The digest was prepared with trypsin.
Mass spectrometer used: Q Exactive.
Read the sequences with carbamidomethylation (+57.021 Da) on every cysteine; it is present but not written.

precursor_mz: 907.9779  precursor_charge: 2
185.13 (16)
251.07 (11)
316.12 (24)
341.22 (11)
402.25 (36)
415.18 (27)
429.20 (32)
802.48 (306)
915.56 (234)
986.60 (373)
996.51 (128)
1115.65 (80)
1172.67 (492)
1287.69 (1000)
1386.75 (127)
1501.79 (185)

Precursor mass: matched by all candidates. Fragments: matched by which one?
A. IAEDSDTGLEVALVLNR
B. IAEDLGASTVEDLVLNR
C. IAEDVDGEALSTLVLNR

Choose C, IAEDVDGEALSTLVLNR. Matching the b and y ions to the spectrum gives 5 for A, 5 for B and 11 for C.

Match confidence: 0.99
Marked peaks:
1287.69,y12
1172.67,y11
986.60,y9
802.48,y7
915.56,y8
1501.79,y14
1386.75,y13
1115.65,y10
402.25,y3
429.20,b4
415.18,AEDV internal
316.12,AED internal
185.13,b2